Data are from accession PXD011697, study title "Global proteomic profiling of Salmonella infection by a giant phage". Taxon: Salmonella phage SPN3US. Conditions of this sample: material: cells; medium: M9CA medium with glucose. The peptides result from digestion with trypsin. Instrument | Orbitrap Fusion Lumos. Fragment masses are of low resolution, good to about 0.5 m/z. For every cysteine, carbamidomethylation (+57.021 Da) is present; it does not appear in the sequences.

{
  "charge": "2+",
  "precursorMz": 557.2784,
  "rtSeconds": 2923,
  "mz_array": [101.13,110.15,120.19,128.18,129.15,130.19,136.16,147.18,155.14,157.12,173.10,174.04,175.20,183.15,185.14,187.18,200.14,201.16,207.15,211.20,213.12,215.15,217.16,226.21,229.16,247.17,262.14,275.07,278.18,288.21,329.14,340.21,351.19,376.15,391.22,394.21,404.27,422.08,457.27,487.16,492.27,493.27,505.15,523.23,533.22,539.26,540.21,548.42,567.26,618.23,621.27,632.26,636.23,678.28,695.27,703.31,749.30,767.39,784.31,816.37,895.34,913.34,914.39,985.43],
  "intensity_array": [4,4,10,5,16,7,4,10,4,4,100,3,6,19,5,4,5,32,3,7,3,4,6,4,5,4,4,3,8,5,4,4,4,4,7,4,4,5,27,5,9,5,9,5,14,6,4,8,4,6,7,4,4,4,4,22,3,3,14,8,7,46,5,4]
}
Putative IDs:
1. TVEYETLMK, probability 99%
Chemical formula: C49H80N10O17S
Calculated mass: 1112.5424 Da
Precursor mass error: -0.1 ppm
Bond coverage: 7 of 8
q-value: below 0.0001
Observed mass: 1112.542 Da
Order taken from the database: T1-V2
Annotation: 129.15: y1-H2O, 136.16: immonium Y, 147.18: y1, 173.10: a2, 183.15: b2-H2O, 201.16: b2, 278.18: y2, 391.22: y3, 457.27: y7^2, 492.27: y4, 621.27: y5, 695.27: a6, 767.39: y6-NH3, 784.31: y6, 895.34: y7-H2O, 913.34: y7, 914.39: y7 M+1